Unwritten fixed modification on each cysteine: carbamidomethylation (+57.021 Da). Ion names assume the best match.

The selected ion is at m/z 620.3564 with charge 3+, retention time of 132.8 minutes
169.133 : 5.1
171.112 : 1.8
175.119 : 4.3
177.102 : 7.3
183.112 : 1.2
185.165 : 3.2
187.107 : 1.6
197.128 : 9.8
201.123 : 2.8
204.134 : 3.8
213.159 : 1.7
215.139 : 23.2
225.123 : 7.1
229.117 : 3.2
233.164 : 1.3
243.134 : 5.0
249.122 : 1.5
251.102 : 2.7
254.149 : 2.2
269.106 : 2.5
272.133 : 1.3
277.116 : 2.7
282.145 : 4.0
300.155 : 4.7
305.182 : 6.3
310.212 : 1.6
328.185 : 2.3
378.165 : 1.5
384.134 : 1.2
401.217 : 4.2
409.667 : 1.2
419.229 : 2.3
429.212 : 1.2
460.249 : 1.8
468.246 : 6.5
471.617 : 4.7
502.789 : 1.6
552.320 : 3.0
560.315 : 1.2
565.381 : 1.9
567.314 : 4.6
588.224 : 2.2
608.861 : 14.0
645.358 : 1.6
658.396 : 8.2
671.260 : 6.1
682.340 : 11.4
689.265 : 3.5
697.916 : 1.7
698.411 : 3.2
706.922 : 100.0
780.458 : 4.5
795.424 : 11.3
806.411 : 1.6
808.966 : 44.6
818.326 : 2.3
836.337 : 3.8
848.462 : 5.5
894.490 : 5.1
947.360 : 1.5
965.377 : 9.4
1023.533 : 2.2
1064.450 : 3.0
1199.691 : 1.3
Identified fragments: 175.119 is y1, 848.462 is y8, 502.789 is y9(2+), 552.320 is y10(2+), 608.861 is y11(2+), 658.396 is y12(2+), 706.922 is y13(2+), 780.458 is y14(2+), 808.966 is y15(2+), 243.134 is b2, 300.155 is b3, 272.133 is y3-17, 1199.691 is y11-17, 697.916 is y13-18(2+), 698.411 is y13-17(2+), 225.123 is b2-18, 282.145 is b3-18, 429.212 is b4-18, 215.139 is a2, 169.133 is internal-PV-28, 171.112 is internal-IG, 185.165 is internal-VL-28, 197.128 is internal-PV, 213.159 is internal-VL, 251.102 is internal-SY, 310.212 is internal-PVL, 401.217 is internal-GFPV, 565.381 is internal-PVLVR
Top hit: EIGFPVLVRPSYVLGGR
How sure: 99%
Lower-ranked matches: none
Modifications: none | Formula: C87H139N23O22 | Matched intensity: 68% | Backbone bonds with an ion: 9 of 16 | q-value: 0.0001 | Species: Aquifex aeolicus | Measured neutral mass: 1858.047 Da
Likely also present: MHDGFTFEVLDVYTGK, 3+, precursor 620.29. Ions: 204.134 is y2, 269.106 is b2, 305.182 is y3, 384.134 is b3, 468.246 is y4, 567.314 is y5, 588.224 is b5, 682.340 is y6, 795.424 is y7, 836.337 is b7, 894.490 is y8, 965.377 is b8, 1023.533 is y9, 1064.450 is b9

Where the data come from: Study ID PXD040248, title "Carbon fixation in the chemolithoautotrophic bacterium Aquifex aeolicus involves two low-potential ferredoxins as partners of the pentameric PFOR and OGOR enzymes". The sample derives from Aquifex aeolicus. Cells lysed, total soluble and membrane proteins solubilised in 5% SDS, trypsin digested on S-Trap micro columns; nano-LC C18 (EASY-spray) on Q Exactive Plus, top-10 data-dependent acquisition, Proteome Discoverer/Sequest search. Experimental condition: strain: VF5; material: cells; medium: SME mineral medium with thiosulfate under H2/CO2; time: late exponential phase; extract: total protein extract (5% SDS), S-Trap digestion. Digest: trypsin. Fragmentation by HCD.